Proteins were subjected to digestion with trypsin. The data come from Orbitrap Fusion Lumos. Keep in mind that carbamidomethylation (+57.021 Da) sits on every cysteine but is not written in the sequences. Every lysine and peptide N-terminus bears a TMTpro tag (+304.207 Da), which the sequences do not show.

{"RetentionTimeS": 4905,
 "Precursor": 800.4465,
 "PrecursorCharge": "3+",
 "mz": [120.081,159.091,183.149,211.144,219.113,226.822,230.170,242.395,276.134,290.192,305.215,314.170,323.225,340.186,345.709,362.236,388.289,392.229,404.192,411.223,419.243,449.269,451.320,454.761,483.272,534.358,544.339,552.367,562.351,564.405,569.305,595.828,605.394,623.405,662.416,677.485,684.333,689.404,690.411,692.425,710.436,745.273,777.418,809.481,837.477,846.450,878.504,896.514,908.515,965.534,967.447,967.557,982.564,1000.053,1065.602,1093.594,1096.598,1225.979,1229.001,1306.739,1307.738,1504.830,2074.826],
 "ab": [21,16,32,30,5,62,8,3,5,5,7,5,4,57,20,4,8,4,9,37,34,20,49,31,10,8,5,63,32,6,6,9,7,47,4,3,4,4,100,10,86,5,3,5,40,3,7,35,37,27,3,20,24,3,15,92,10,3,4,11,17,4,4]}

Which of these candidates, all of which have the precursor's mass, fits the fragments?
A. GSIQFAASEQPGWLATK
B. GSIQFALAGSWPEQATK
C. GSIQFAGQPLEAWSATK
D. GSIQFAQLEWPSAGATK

The answer is C. Matched b and y ions stand at 9 for A, 9 for B, 16 for C and 9 for D.

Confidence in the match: 0.99
Annotation:
- imm(F), 120.081
- imm(W), 159.091
- int(PL-CO), 183.149
- int(PL), 211.144
- int(FA), 219.113
- int(QF), 276.134
- cleaved tag, 305.215
- int(LEA), 314.170
- int(PLE), 340.186
- b1, 362.236
- int(QFAG), 404.192
- int(PLEA), 411.223
- b2, 449.269
- y1, 451.320
- a3, 534.358
- b3-H2O, 544.339
- y2, 552.367
- b3, 562.351
- y3-H2O, 605.394
- y3, 623.405
- a4, 662.416
- int(PLEAWS), 684.333
- b4, 690.411
- y4-H2O, 692.425
- y4, 710.436
- a5, 809.481
- b5, 837.477
- y13-H2O++, 846.450
- y5-H2O, 878.504
- y5, 896.514
- b6, 908.515
- b7, 965.534
- y6, 967.557
- a8, 1065.602
- b8, 1093.594
- y7, 1096.598
- y9, 1306.739
- y9 13C, 1307.738